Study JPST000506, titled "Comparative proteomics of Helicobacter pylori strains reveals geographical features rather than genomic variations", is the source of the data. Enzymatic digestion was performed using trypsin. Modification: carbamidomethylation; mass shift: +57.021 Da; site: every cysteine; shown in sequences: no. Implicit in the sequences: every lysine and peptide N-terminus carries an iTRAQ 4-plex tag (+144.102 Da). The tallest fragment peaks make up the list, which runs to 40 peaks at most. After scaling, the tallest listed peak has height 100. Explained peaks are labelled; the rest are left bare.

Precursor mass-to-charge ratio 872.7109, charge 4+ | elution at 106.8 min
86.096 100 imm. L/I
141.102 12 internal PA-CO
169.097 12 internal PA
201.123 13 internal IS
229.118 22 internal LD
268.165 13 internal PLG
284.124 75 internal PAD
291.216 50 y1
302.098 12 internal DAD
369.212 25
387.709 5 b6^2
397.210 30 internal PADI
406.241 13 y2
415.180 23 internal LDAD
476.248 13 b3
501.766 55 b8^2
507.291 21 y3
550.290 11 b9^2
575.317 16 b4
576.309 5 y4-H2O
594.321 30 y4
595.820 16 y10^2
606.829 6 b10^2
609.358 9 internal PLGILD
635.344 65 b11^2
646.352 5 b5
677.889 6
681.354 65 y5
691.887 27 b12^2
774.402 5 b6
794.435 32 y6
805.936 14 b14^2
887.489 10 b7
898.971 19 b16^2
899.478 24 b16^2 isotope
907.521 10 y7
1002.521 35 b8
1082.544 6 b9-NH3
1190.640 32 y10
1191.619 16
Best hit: GHHVAQLDPLGILDADLDSSVPADIISSTDK
Match confidence: high
Molecular formula: C146[13C]6H247N39[15N]2O52 | Theoretical neutral mass: 3486.8086 Da | Mass error: +1.7 ppm | Explained intensity: 95% | Bond coverage: 20 of 30 | Observed mass: 3486.814 Da